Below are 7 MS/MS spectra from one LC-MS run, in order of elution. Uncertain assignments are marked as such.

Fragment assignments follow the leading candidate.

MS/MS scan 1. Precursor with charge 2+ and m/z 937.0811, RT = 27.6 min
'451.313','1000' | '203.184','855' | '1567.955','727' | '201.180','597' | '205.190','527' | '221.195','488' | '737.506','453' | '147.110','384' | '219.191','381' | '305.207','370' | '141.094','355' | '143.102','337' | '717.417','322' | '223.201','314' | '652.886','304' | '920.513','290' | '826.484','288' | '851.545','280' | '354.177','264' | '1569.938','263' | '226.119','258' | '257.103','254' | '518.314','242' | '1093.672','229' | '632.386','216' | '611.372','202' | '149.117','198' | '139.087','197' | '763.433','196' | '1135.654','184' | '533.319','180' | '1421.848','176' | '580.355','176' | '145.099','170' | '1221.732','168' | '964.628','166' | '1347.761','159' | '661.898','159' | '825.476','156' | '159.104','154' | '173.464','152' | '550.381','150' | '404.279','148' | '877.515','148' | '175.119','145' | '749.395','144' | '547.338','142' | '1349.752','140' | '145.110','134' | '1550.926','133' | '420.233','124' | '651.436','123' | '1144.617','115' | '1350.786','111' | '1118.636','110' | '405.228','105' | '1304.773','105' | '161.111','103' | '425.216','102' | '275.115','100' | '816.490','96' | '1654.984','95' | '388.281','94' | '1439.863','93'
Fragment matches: 305.207 -> tag ion, 451.313 -> y1, 547.338 -> b4(2+), 550.381 -> y2, 611.372 -> b5(2+), 651.436 -> y3, 652.886 -> b6-H2O(2+), 661.898 -> b6(2+), 737.506 -> b1, 851.545 -> b2, 964.628 -> b3, 1093.672 -> b4, 1118.636 -> y7-NH3, 1135.654 -> y7, 1221.732 -> b5, 1304.773 -> b6-H2O, 1421.848 -> b7
Candidate: (itraq8)-K(itraq8)NLEQTVK(itraq8) as its M+1 isotope, probability 0.99
Backbone bonds with an ion: 7 of 7 | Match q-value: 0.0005

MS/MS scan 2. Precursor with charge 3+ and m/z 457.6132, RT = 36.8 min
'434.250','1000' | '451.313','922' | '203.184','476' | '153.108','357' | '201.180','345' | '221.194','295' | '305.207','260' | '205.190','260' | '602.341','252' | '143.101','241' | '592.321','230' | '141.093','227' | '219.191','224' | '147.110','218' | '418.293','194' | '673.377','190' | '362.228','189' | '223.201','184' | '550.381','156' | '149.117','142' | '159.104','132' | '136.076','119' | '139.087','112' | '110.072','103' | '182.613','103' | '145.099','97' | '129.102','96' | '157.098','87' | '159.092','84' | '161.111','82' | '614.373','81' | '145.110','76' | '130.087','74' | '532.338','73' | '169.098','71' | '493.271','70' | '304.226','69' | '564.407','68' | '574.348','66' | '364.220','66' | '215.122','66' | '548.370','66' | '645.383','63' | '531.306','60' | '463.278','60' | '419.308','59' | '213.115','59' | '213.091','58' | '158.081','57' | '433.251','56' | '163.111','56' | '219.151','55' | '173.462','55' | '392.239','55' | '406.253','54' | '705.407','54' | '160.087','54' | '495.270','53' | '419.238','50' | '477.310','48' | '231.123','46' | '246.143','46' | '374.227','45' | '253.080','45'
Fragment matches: 305.207 -> tag ion, 406.253 -> a1, 434.250 -> b1, 451.313 -> y1, 531.306 -> b2, 550.381 -> y2, 574.348 -> a3, 602.341 -> b3, 645.383 -> a4, 673.377 -> b4
Candidate: (itraq8)-EPAAFVK(itraq8) as its M+1 isotope, probability 0.99
Backbone bonds with an ion: 6 of 6 | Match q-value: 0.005

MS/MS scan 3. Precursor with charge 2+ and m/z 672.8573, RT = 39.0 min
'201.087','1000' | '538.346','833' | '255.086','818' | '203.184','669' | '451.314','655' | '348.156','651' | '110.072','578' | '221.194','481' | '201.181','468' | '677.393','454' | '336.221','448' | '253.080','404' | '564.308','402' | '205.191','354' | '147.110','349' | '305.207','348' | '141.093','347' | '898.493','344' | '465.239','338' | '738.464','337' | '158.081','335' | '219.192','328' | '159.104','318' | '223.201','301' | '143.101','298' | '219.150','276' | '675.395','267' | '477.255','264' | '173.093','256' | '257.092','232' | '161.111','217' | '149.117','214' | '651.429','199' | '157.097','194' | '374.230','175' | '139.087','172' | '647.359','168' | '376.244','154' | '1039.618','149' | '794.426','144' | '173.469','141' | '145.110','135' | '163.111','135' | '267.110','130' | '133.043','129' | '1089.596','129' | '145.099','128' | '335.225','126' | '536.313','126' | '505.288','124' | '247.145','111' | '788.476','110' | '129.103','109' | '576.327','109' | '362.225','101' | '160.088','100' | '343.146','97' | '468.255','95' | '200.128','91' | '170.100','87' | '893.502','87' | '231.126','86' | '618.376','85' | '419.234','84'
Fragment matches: 133.043 -> immonium C(cam), 173.093 -> a2, 201.087 -> b2, 348.156 -> b3, 451.314 -> y1, 538.346 -> y2, 564.308 -> y7-NH3(2+), 651.429 -> y3, 738.464 -> y4, 898.493 -> y5
Candidate: AEFVC(cam)SISK(itraq8), probability 0.99
Precursor error: -4.6 ppm | Backbone bonds with an ion: 7 of 8 | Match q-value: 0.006

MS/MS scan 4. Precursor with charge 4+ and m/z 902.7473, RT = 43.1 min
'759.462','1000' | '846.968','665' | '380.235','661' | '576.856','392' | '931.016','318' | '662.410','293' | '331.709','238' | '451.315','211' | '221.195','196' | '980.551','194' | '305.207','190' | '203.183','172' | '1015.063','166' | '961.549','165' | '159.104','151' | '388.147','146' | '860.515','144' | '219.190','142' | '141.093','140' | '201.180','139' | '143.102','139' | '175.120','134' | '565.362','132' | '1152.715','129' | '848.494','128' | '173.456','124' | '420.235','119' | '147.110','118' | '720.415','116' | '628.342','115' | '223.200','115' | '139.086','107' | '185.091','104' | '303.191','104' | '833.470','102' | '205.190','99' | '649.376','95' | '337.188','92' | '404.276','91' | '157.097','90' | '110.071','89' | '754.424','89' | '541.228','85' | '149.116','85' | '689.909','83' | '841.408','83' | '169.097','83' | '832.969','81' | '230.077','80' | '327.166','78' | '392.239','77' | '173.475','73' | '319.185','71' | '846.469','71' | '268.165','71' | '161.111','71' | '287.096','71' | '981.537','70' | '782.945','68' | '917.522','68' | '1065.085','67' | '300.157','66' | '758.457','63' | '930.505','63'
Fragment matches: 169.097 -> int(PA), 230.077 -> int(ND), 268.165 -> int(PAV), 287.096 -> int(GND), 331.709 -> y3(2+), 380.235 -> y4(2+), 388.147 -> int(TGND), 392.239 -> b1, 451.315 -> y1, 565.362 -> y2, 576.856 -> b6(2+), 649.376 -> b4, 662.410 -> y3, 689.909 -> b8(2+), 720.415 -> b5, 754.424 -> b9(2+), 759.462 -> y4, 782.945 -> b10(2+), 846.968 -> b11(2+), 860.515 -> y5, 931.016 -> b13(2+), 961.549 -> y6, 980.551 -> b14(2+), 1015.063 -> b15-H2O(2+), 1065.085 -> b16-NH3(2+), 1152.715 -> b6
Candidate: (itraq8)-SSGIAK(itraq8)PEEGQPAVSVTGNDITTPPNK(itraq8) as its M+1 isotope, probability 0.95 / (itraq8)-SSGIAK(itraq8)PEEGQPAVSVTGN(deam)DITTPPNK(itraq8), probability 0.05
Either deamidation, or the instrument picked a heavier isotope.
Backbone bonds with an ion: 16 of 26 | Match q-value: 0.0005

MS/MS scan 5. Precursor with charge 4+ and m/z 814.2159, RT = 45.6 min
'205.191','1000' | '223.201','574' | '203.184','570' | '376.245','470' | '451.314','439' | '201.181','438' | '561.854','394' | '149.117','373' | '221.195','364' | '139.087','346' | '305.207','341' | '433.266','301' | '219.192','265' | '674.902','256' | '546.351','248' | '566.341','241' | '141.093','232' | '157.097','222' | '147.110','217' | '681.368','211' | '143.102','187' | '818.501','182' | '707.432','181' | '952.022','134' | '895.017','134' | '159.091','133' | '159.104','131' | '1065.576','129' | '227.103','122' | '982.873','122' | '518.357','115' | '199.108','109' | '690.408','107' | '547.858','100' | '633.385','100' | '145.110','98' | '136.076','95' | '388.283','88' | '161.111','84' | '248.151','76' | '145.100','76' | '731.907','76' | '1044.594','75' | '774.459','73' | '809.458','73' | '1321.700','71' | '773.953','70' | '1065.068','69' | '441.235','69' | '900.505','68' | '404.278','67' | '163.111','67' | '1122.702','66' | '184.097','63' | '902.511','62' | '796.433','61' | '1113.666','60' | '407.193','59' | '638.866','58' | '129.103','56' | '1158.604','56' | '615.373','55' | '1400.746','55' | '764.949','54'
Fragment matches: 136.076 -> immonium Y, 159.091 -> immonium W, 376.245 -> b1, 433.266 -> b2, 441.235 -> int(EPTI), 451.314 -> y1, 518.357 -> a3, 546.351 -> b3, 561.854 -> b6(2+), 566.341 -> y2, 615.373 -> b4-H2O, 633.385 -> b4, 638.866 -> y5(2+), 674.902 -> b8(2+), 681.368 -> y3, 690.408 -> b5, 731.907 -> y6(2+), 764.949 -> b10-H2O(2+), 773.953 -> b10(2+), 774.459 -> b10(2+) iso1, 796.433 -> y7(2+), 895.017 -> b12(2+), 902.511 -> y15(3+), 952.022 -> y10(2+), 1065.068 -> y12(2+), 1065.576 -> y12(2+) iso1, 1113.666 -> y4, 1122.702 -> b6, 1400.746 -> b17(2+)
Candidate: (itraq8)-AGISGK(itraq8)PEPTIEWYK(itraq8)DDK(itraq8) as its M+3 isotope, probability 0.99
Backbone bonds with an ion: 15 of 17 | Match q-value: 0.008

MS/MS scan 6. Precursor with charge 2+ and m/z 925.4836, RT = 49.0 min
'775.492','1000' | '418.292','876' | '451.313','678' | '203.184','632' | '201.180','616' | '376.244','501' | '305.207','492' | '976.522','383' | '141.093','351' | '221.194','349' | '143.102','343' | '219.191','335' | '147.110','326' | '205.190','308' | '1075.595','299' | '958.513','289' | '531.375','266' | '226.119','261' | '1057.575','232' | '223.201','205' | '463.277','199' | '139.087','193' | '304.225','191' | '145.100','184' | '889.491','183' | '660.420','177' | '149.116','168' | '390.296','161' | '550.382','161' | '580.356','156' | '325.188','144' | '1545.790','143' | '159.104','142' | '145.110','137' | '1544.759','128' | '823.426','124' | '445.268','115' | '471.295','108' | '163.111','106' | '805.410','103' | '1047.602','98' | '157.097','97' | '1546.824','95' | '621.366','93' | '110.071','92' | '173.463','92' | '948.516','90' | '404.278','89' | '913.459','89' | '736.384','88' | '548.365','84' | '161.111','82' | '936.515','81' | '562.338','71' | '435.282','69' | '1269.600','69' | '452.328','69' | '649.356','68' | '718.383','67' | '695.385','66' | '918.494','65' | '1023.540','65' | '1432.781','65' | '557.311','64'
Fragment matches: 376.244 -> b1, 435.282 -> a2, 445.268 -> b2-H2O, 451.313 -> y1, 463.277 -> b2, 562.338 -> y2-H2O, 580.356 -> y2, 621.366 -> a3, 649.356 -> b3, 695.385 -> y3, 718.383 -> b4-H2O, 736.384 -> b4, 805.410 -> b5-H2O, 823.426 -> b5, 913.459 -> y5, 918.494 -> b6-H2O, 936.515 -> b6, 1023.540 -> b7, 1269.600 -> b9
Candidate: (itraq8)-ASWSSLSMDEK(itraq8) as its M+1 isotope, probability 0.99
Backbone bonds with an ion: 10 of 10 | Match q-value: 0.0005

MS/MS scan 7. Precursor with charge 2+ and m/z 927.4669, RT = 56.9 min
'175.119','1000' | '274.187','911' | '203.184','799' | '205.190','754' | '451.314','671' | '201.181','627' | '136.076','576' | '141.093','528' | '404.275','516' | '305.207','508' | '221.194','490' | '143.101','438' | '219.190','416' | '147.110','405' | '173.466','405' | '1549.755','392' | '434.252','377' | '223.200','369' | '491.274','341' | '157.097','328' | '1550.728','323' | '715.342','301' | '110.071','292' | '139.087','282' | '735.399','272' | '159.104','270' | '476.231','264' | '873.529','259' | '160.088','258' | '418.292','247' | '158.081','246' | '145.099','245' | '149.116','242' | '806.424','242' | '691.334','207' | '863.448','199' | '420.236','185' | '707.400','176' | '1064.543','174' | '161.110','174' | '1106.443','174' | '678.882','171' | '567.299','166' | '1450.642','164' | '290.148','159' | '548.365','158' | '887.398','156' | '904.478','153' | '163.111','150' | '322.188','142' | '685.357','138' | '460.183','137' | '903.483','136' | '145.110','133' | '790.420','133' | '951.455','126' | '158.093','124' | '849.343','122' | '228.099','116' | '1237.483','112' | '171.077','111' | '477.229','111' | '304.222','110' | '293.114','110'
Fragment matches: 136.076 -> immonium Y, 158.093 -> y1-NH3, 175.119 -> y1, 322.188 -> y2, 404.275 -> b1, 715.342 -> y5, 887.398 -> y7, 1450.642 -> y12
Candidate: (itraq8)-VTGLYEGN(deam)TYEFR, probability 0.55

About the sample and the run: Organism(s): Sus scrofa domesticus. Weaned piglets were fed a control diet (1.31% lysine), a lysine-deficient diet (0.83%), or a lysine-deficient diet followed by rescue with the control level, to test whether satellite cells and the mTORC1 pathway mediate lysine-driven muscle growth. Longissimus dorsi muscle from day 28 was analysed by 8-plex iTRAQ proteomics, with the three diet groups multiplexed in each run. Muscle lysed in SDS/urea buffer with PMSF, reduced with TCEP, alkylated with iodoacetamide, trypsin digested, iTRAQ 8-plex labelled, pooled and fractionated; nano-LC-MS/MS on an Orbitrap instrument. Sample details: run type: fraction series; strain: Duroc x Landrace x Large White crossbred; material: longissimus dorsi skeletal muscle; multiplexed diets: control (1.31% lysine), lysine deficiency (0.83% lysine), lysine rescue, pooled reference; fraction: 12. Digestion: trypsin. The mass spectrometer used was Orbitrap Fusion, with HCD as the fragmentation method.